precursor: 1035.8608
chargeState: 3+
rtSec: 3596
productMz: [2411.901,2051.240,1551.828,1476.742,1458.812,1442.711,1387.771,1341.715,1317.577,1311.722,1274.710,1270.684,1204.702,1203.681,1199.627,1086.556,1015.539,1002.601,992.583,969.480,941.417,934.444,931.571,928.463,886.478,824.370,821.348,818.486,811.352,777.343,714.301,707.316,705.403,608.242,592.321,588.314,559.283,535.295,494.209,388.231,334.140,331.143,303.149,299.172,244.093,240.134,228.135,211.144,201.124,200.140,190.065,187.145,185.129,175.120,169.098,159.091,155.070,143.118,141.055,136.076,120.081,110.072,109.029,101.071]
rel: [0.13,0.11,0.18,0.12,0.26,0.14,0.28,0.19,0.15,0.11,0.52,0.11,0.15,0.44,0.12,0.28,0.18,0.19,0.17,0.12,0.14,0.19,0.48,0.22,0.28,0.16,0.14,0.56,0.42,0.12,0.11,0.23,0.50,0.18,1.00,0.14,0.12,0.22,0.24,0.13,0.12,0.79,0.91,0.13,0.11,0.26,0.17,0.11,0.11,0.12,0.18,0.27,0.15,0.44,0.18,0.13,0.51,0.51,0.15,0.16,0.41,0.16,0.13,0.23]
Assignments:
  175.120 y1 +R
  388.231 y3 +NV
  535.295 y4 +F
  592.321 y5 +G
  705.403 y6 +I
  818.486 y7 +L
  931.571 y8 +I
  1002.601 y9 +A
  1203.681 y11 +SN
  1274.710 y12 +A
  1086.556 y21²⁺
  331.143 b2 +[+57.0215]-C[+57.0215]I
  494.209 b3 +Y
  608.242 b5 +GG
  707.316 b6 +V
  821.348 b8 +GG
  934.444 b9 +I
  190.065 a1
  303.149 a2
  185.129 LA internal
  200.140 IN-CO internal
  228.135 IN internal
  244.093 NE internal
  299.172 ANL internal
  120.081 immonium F
  136.076 immonium Y
Best candidate: [+57.0215]-C[+57.0215]IYGGVGGINEGDANLALASNAILIGFNVR - 70%

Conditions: The biological material was derived from Methylomonas sp. Experimental condition: strain: DH-1; material: cells; medium: nitrate mineral salts medium with 20% methane. The proteins were cleaved with trypsin. The mass spectrometer used was Q Exactive Plus, with HCD as the fragmentation method.